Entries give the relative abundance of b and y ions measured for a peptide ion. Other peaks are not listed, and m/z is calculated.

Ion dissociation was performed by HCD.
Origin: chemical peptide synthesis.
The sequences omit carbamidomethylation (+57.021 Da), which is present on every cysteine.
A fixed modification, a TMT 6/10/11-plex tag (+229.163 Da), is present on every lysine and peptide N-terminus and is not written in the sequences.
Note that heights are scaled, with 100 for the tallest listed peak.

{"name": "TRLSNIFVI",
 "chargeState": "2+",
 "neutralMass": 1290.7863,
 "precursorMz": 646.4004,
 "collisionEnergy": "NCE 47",
 "mz_values": [132.102,231.170,331.218,344.221,378.239,401.243,457.785,487.319,531.319,600.403,687.435,801.478,914.562,1061.630],
 "intensity_values": [8.0,7.0,6.0,10.0,7.0,100.0,20.0,7.0,7.0,1.0,5.0,46.0,8.0,3.0],
 "label": ["y1","y2","b1","b4^2","y3","b5^2","b6^2","b2","b7^2","b3","b4","b5","b6","b7"]}

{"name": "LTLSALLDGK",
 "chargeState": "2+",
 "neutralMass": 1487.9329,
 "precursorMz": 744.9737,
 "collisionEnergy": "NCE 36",
 "mz_values": [343.254,376.276,433.297,444.302,548.324,557.386,644.418,661.408,715.455,774.492,828.539,845.529,932.561,941.623,1045.646,1056.650,1113.672,1146.693],
 "intensity_values": [33.3,7.4,100.0,29.6,20.4,20.4,24.1,24.1,27.8,18.5,27.8,14.8,25.9,13.0,14.8,44.4,3.7,27.8],
 "label": ["b1","y1","y2","b2","y3","b3","b4","y4","b5","y5","b6","y6","y7","b7","y8","b8","b9","y9"]}

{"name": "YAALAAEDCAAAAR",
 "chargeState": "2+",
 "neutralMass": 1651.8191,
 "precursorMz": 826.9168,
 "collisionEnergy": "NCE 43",
 "mz_values": [175.119,246.156,317.193,388.230,393.234,459.267,464.271,535.308,619.298,648.392,719.429,734.325,790.466,863.368,919.509,934.405,1005.442,1034.536,1118.526,1189.563,1260.600],
 "intensity_values": [80.0,12.0,14.0,14.0,89.0,14.0,90.0,91.0,100.0,62.0,61.0,18.0,26.0,4.0,7.0,7.0,11.0,15.0,8.0,6.0,9.0],
 "label": ["y1","y2","y3","y4","b1","y5","b2","b3","y6","b4","b5","y7","b6","y8","b7","y9","y10","b8","y11","y12","y13"]}

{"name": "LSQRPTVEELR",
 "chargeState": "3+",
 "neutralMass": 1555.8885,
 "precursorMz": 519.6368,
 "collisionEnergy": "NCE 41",
 "mz_values": [175.119,288.203,343.254,357.727,417.246,422.232,430.286,456.777,500.283,506.311,546.288,558.345,564.312,570.832,607.828,635.354,645.357,714.446,746.404,843.457,1140.657,1269.700],
 "intensity_values": [82.0,100.0,30.0,22.0,19.0,4.0,35.0,10.0,5.0,13.0,22.0,21.0,1.0,48.0,12.0,40.0,22.0,2.0,25.0,76.0,3.0,2.0],
 "label": ["y1","y2","b1","b4^2","y3","y7^2","b2","b6^2","y8^2","b7^2","y4","b3","y9^2","b8^2","y10^2","b9^2","y5","b4","y6","y7","b8","b9"]}

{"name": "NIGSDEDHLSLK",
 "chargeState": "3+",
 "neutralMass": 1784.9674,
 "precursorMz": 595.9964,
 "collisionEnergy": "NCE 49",
 "mz_values": [344.213,376.276,457.297,489.360,514.319,549.257,576.392,601.351,689.476,716.378,845.420,960.447],
 "intensity_values": [100.0,89.0,38.0,35.0,29.0,7.0,87.0,14.0,31.0,68.0,18.0,76.0],
 "label": ["b1","y1","b2","y2","b3","b8^2","y3","b4","y4","b5","b6","b7"]}

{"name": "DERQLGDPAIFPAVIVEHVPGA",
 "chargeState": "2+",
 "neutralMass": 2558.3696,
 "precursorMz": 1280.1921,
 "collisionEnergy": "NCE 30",
 "mz_values": [244.129,343.198,345.197,480.257,736.391,820.436,821.452,869.970,871.484,926.512,976.046,1040.568,1043.532,1088.610,1108.097,1109.097,1158.631,1235.668,1324.706,1471.774,1516.852,1738.932,1852.017],
 "intensity_values": [6.0,3.0,7.5,3.0,4.5,4.5,1.5,16.4,1.5,20.9,17.9,52.2,76.1,4.5,4.5,100.0,95.5,6.0,7.5,7.5,11.9,1.5,1.5],
 "label": ["y3","y4","b1","y5","b11^2","b13^2","y8","b14^2","b5","b15^2","b16^2","b17^2","b7","y11","y21^2","b18^2","b19^2","b21^2","b10","b11","y15","b14","b15"]}

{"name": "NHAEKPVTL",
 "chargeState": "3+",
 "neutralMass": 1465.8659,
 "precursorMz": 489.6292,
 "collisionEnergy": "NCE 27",
 "mz_values": [132.102,233.150,241.140,276.658,341.180,344.213,429.271,519.808,552.309,617.869,668.393,681.352,786.529,915.571],
 "intensity_values": [2.0,13.0,9.0,10.0,19.0,2.0,19.0,100.0,2.0,17.0,7.0,3.0,6.0,4.0],
 "label": ["y1","y2","b2^2","b3^2","b4^2","b1","y4","b5^2","b3","b7^2","b8^2","b4","y5","y6"]}

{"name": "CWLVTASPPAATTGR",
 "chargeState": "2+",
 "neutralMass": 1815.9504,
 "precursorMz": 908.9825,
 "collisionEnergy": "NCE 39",
 "mz_values": [175.119,232.140,333.188,337.185,390.201,434.236,505.273,515.270,576.280,673.363,689.364,770.416,788.433,857.448,889.480,928.485,960.517,1029.532,1047.549,1128.601,1241.685,1383.729,1427.764],
 "intensity_values": [17.0,7.0,6.0,17.0,100.0,6.0,6.0,2.0,59.0,6.0,58.0,35.0,31.0,16.0,14.0,13.0,8.0,31.0,13.0,19.0,11.0,2.0,7.0],
 "label": ["y1","y2","y3","y7^2","b1","y4","y5","y11^2","b2","y7","b3","y8","b4","y9","b5","y10","b6","y11","b7","y12","y13","b11","y14"]}

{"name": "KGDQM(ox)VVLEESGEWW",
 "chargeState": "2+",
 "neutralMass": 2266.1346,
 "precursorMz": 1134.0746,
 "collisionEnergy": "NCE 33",
 "mz_values": [205.097,391.176,577.241,587.428,616.857,644.450,664.273,673.399,737.921,759.477,802.442,845.958,874.469,887.535,922.358,938.990,1032.030,1034.570,1133.639,1232.707,1345.791,1474.834,1603.877,1876.973],
 "intensity_values": [14.0,51.0,1.0,21.0,100.0,4.0,3.0,60.0,71.0,67.0,60.0,25.0,22.0,13.0,2.0,86.0,12.0,10.0,22.0,25.0,10.0,6.0,3.0,2.0],
 "label": ["y1","y2","y4","b1","b7^2","b2","y5","b8^2","b9^2","b3","b10^2","b11^2","b12^2","b4","y7","b13^2","b14^2","b5","b6","b7","b8","b9","b10","b13"]}

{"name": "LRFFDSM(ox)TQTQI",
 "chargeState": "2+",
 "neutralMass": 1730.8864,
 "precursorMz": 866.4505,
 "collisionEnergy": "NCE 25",
 "mz_values": [260.160,343.254,361.208,489.267,499.355,590.314,622.321,686.350,736.874,793.492,800.903,824.382,908.519,995.551,1142.587,1371.693,1472.740],
 "intensity_values": [8.0,2.0,11.0,2.0,4.0,4.0,2.0,20.0,31.0,3.0,100.0,10.0,33.0,2.0,2.0,7.0,3.0],
 "label": ["y2","b1","y3","y4","b2","y5","b8^2","b9^2","b10^2","b4","b11^2","y7","b5","b6","b7","b9","b10"]}